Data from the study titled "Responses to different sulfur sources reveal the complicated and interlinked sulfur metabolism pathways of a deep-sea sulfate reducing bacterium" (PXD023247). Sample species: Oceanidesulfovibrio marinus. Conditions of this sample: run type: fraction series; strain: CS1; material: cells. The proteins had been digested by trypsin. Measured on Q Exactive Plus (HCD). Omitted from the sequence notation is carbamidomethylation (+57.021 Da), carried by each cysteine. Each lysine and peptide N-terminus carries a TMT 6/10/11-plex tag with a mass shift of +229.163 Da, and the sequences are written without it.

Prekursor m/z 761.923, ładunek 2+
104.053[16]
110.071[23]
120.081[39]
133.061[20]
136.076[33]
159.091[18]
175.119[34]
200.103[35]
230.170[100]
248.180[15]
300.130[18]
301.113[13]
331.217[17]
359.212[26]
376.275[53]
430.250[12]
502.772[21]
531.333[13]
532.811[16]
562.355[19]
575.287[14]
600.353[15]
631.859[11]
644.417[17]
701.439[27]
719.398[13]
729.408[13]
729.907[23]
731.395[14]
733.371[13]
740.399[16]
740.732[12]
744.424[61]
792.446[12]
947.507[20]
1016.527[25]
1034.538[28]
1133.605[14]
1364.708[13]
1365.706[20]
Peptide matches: {"EAGIMTEWK": "99%"}
PTMs: only the fixed ones
Formula: C63[13C]8H113N13[15N]2O19S
Monoisotopic mass: 1521.8267 Da
Matched intensity: 33%
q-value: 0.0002
From protein: Exopolyphosphatase (DQK91_06970, A0A6P1ZKI2)
Protein positions: 20-28
Taxon: Oceanidesulfovibrio marinus
Observed mass: 1521.831 Da
Residues the ladder does not order: G3-I4, T6-E7
Peak assignments:
- y1, 376.28
- y2, 562.36
- y4, 792.45
- b1, 359.21
- b2, 430.25
- b4, 600.35
- b5, 731.40
- a1, 331.22
- imm. M, 104.05
- imm. W, 159.09
- intact tag, 230.17